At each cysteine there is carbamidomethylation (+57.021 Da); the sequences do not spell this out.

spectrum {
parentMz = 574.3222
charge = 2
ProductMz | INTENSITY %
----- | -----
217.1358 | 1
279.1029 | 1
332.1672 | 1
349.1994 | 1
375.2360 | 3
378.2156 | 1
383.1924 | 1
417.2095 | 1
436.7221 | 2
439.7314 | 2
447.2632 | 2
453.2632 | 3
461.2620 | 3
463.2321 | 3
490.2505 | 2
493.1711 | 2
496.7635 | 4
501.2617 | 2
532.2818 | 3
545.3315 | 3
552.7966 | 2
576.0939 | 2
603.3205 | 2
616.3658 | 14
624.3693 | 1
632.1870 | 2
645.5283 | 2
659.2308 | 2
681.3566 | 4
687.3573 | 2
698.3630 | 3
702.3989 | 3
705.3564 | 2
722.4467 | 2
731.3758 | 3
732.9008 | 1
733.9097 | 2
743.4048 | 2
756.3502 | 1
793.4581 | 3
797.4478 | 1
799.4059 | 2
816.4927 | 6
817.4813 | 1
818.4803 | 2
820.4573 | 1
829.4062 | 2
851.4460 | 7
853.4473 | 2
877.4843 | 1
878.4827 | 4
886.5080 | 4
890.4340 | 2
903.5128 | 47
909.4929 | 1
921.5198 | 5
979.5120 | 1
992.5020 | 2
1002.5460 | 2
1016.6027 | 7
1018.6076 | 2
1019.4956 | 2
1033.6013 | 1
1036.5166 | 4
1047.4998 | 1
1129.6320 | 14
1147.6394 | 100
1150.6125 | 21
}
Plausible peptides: {"MLSK[Lactyl]AVDALK": "75%", "other": "25%"}
Precursor neutral mass: 1146.630 Da
Peak identities:
m/z 217.1358: a2
m/z 332.1672: b3
m/z 501.2617: b9++
m/z 532.2818: b4
m/z 545.3315: y5
m/z 603.3205: b5
m/z 616.3658: y6
m/z 702.3989: b6
m/z 799.4059: b7-H2O
m/z 816.4927: y7
m/z 903.5128: y8
m/z 1016.6027: y9
m/z 1147.6394: p

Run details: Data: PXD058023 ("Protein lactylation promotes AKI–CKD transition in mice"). Organism(s): Mus musculus. Conditions of this sample: material: kidney. Digest: trypsin. Instrument of acquisition: timsTOF Pro. The peak lists were processed by MaxQuant, which moves fragments of known charge to their 1+ m/z.